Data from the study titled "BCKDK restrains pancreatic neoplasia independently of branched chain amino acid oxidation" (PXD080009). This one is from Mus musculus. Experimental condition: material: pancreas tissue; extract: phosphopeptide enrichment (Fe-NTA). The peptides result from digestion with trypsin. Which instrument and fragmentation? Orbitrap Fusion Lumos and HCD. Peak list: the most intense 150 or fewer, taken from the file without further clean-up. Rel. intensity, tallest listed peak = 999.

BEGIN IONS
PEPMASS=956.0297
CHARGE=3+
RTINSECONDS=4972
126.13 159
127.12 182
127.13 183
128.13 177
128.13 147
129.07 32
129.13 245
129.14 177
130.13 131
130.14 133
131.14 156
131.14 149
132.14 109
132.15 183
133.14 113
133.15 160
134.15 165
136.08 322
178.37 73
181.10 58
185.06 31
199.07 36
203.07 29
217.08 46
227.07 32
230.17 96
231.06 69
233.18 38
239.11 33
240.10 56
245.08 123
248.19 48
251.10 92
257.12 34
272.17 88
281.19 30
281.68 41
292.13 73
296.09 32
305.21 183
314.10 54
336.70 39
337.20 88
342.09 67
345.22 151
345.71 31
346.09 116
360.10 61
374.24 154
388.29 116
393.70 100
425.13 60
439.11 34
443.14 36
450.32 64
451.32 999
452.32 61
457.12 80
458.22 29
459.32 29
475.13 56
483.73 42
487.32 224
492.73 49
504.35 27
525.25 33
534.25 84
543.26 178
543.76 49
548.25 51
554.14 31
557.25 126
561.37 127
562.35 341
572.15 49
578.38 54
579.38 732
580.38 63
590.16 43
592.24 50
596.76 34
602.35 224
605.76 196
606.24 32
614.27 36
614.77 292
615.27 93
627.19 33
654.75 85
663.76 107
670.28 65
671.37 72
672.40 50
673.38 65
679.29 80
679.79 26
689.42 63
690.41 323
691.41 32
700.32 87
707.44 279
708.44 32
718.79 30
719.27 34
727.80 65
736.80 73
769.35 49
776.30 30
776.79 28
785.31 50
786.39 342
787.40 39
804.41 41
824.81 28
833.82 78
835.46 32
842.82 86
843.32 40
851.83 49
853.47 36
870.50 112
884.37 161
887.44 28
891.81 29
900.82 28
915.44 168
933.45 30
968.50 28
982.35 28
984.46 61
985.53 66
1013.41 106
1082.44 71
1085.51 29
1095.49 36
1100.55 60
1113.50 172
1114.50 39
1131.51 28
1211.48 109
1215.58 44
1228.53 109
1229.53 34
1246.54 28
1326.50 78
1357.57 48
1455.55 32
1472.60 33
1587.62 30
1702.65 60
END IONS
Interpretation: (tmtpro)-S(ph)LDS(ph)DES(ph)EDEDDDYQQK(tmtpro)
Est. probability: 0.98
Could also be: -
Molecular formula: C95[13C]14H169N22[15N]4O57P3
Theoretical neutral mass: 2865.0689 Da
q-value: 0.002
Protein match: 28 kDa heat- and acid-stable phosphoprotein (Pdap1, Q3UHX2)
Protein positions: 57-73
Order not fixed by the main ion series: S1-D3, S4-D5, E6-E10
Labelled peaks: 451.32: y1 | 579.38: y2 | 707.44: y3 | 870.50: y4 | 985.53: y5 | 1100.55: y6 | 1215.58: y7 | 700.32: b3 | 982.35: b5 | 561.37: y2-H2O | 562.35: y2-NH3 | 281.68: y2-NH3^2 | 689.42: y3-H2O | 690.41: y3-NH3 | 345.71: y3-NH3^2 | 853.47: y4-NH3 | 968.50: y5-NH3 | 487.32: b2-H3PO4 | 602.35: b3-H3PO4 | 769.35: b4-H3PO4 | 884.37: b5-H3PO4 | 1013.41: b6-H3PO4 | 342.09: internal DED-H2O | 346.09: internal DDD | 360.10: internal DED | 475.13: internal DEDD | 136.08: imm Y | 305.21: cleaved tag | 126.13: tag reporter | 127.12: tag reporter | 127.13: tag reporter | 128.13: tag reporter | 128.13: tag reporter | 129.13: tag reporter | 129.14: tag reporter | 130.13: tag reporter | 130.14: tag reporter | 131.14: tag reporter | 131.14: tag reporter | 132.14: tag reporter | 132.15: tag reporter | 133.14: tag reporter | 133.15: tag reporter | 134.15: tag reporter | 452.32: y1 iso1 | 580.38: y2 iso1 | 691.41: y3-NH3 iso1 | 708.44: y3 iso1